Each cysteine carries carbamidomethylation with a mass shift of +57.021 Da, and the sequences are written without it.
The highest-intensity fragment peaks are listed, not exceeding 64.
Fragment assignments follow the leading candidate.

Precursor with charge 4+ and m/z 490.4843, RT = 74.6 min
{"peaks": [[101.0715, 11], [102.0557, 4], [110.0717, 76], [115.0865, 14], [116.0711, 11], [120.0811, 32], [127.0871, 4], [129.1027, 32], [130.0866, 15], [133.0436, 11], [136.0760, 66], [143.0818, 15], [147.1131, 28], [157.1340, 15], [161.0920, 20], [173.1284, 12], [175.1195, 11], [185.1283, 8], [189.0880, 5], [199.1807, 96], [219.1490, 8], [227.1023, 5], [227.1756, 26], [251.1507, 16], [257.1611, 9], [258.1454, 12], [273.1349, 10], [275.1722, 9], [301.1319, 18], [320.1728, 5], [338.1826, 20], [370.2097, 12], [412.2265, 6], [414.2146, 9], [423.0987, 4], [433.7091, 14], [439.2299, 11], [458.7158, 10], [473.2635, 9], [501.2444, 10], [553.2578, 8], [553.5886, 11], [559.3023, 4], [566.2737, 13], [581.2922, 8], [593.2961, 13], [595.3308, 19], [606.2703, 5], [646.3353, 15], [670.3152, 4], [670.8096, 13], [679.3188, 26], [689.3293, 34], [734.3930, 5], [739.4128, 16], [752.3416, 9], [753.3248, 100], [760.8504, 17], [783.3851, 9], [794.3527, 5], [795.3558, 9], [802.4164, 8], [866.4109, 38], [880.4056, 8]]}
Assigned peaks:
| m/z | ion |
|---|---|
| 110.0717 | imm. H |
| 136.0760 | imm. Y |
| 120.0811 | imm. F |
| 129.1027 | y1-H2O |
| 147.1131 | y1 |
| 679.3188 | y11++ |
| 161.0920 | a2 |
| 338.1826 | internal SLH |
| 760.8504 | y12++ |
| 130.0866 | y1-NH3 |
| 646.3353 | y5 |
| 670.8096 | y11-NH3++ |
| 566.2737 | y9++ |
| 258.1454 | y2-NH3 |
| 553.5886 | y13+++ M+1 |
| 439.2299 | b4 |
| 101.0715 | imm. Q |
| 501.2444 | internal SLHY |
| 783.3851 | y6 |
| 275.1722 | y2 |
| 414.2146 | internal LHY |
| 257.1611 | y2-H2O |
| 752.3416 | y12-NH3++ |
| 880.4056 | y7-NH3 |
| 553.2578 | y13+++ |
| 412.2265 | y3 |
| 189.0880 | b2 |
| 320.1728 | internal SLH-H2O |
| 670.3152 | y11-H2O++ |
| 102.0557 | imm. E |
| 559.3023 | y4 |
Putative peptide: TSLHYPESFNHSFHQK
Chance of being right: 0.99
Not ruled out: none close
Calculated monoisotopic mass: 1957.9071 Da; Precursor error: +0.5 ppm; Intensity explained: 47%; Backbone bonds with an ion: 11 of 15; From protein: Trafficking protein particle complex subunit 8 (TRAPPC8, A0A8V0XGW0); Order taken from the database: T1-S2, P6-E7, S8-N10

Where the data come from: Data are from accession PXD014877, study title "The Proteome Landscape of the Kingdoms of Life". Automated in-StageTip (PreOmics iST) lysis, reduction and alkylation at 95 °C, trypsin/LysC digestion; eukaryotic peptides fractionated into 8 high-pH reversed-phase fractions; nanoLC on uPAC micropillar columns, label-free DDA on Q Exactive HF-X. Digest: trypsin. Fragmentation: HCD.